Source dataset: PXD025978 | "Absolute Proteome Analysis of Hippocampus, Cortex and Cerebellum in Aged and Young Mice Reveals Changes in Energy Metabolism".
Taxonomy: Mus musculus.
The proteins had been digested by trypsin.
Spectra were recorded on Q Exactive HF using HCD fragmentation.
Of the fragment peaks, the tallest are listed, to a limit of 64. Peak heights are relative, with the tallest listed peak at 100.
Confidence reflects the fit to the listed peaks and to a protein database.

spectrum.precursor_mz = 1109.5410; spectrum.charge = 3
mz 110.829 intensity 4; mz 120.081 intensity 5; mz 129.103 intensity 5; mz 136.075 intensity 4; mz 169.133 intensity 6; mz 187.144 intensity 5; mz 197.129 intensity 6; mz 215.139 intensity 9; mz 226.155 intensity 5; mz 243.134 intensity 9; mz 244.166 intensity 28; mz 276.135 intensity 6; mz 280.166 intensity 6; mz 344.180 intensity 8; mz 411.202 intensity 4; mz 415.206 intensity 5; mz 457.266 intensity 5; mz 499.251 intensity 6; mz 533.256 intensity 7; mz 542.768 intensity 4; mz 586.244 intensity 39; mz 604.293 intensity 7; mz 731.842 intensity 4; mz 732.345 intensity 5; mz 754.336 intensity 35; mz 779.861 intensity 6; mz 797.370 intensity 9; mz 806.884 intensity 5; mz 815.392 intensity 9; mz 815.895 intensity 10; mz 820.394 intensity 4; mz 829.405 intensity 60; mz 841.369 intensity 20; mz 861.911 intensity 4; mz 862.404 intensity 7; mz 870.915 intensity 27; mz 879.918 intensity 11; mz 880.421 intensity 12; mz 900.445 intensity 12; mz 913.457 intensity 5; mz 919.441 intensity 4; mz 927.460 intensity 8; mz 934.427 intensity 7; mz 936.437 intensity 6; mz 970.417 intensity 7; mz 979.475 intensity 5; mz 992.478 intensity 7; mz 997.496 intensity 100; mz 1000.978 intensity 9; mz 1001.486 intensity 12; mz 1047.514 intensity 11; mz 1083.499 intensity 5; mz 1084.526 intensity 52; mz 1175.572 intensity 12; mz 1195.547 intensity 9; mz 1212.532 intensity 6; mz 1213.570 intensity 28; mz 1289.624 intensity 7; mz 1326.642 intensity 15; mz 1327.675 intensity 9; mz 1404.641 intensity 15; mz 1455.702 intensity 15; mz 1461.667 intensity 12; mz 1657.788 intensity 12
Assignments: 120.081 immonium F; 129.103 y1-H2O; 136.075 immonium Y; 169.133 internal PV-CO; 187.144 internal TI-CO; 197.129 internal PV; 215.139 internal TI; 226.155 y2-H2O; 243.134 internal IE; 244.166 y2; 276.135 b3; 344.180 internal TIE; 415.206 y9++; 457.266 internal TIEL; 499.251 y11++; 533.256 y5; 542.768 y12++; 604.293 y6; 732.345 y8; 779.861 b14++; 797.370 b7; 820.394 b15-H2O++; 829.405 y9; 870.915 b16-H2O++; 879.918 b16++; 880.421 b16++ 13C; 900.445 y10; 927.460 b17-H2O++; 934.427 b8; 979.475 y11-H2O; 992.478 b18-NH3++; 997.496 y11; 1000.978 b18++; 1001.486 b18++ 13C; 1047.514 b9; 1084.526 y12; 1175.572 b10; 1195.547 y13-H2O; 1213.570 y13; 1289.624 b11; 1326.642 y14; 1404.641 b12; 1455.702 y15; 1461.667 b13; 1657.788 b15
Best candidate: FGAYMQVHIQNDGPVTIELESPAPGAASSDPK - 99%
Modifications: none | Calculated mass: 3325.5925 Da | Mass error: +2.6 ppm | Intensity explained: 76% | Cleavages seen: 22 of 31 | Source protein: D-aminoacyl-tRNA deacylase 1 (Dtd1, Q9DD18) | Position in protein: 127-158 | Neutral mass: 3325.601 Da